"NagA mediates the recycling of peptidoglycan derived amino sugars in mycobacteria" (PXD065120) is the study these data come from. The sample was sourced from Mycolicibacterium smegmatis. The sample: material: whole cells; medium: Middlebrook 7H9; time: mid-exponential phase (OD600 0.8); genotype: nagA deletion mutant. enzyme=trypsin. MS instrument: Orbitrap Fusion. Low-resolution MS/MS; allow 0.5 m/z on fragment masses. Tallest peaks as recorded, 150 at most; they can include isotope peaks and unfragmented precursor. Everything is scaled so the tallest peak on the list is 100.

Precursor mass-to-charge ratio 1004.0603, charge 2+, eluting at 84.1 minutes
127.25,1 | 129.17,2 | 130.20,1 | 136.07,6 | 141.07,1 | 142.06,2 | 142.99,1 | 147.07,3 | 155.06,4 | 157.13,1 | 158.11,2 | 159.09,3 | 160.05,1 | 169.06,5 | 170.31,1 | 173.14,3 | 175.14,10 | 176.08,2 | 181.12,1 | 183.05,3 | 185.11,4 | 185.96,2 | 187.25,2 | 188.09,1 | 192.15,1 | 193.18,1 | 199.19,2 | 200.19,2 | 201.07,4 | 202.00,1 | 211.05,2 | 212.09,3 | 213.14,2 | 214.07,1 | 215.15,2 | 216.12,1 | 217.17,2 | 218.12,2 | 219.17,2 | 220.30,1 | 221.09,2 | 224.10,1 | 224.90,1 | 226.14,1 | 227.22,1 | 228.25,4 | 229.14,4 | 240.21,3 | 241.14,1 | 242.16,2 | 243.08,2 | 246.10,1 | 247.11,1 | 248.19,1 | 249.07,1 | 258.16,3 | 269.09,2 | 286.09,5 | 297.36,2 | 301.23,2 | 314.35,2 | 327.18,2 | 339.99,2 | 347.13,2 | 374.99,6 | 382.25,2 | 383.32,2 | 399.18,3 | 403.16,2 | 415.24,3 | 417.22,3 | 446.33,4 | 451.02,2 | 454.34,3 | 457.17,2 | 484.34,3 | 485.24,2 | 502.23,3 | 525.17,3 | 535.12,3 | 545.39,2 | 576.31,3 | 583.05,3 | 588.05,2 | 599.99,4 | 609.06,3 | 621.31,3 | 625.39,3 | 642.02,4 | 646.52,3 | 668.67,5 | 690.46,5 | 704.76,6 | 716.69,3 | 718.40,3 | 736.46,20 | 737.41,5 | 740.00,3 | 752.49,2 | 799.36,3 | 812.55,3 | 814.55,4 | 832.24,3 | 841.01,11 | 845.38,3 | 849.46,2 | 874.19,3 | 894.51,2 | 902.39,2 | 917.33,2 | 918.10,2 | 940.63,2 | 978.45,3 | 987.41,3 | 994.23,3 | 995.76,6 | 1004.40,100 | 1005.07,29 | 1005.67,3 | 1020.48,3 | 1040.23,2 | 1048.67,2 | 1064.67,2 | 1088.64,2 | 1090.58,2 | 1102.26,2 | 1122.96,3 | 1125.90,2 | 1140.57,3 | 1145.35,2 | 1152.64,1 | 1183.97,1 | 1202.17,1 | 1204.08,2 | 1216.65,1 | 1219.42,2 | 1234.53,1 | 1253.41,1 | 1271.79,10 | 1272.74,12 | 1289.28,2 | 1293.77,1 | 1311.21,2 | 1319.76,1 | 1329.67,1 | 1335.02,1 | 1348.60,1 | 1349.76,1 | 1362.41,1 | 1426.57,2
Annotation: 175.14 is y_1 +R, 246.10 is y_2 +A, 588.05 is y_12^2, 1271.79 is y_13 +P, 484.34 is b_4, 621.31 is b_5 +H, 736.46 is b_6 +D, 704.76 is b_13^2, 157.13 is y_1-18, 158.11 is y_1-17, 228.25 is y_2-18, 718.40 is b_6-18, 1319.76 is b_12-17, 185.11 is a_2, 737.41 is b_6 iso1
Best hit: LVDRHDPTLAFAAAVLAAR (prob. 0.98)
Modified residues: none
Intensity explained: 14%
Protein: N-carbamoyl-L-amino acid hydrolase (MSMEG_1180, A0QRN4)
Measured neutral mass: 2006.106 Da
Residues whose order the peaks leave open: L1-R4, T8-A13, A14-A17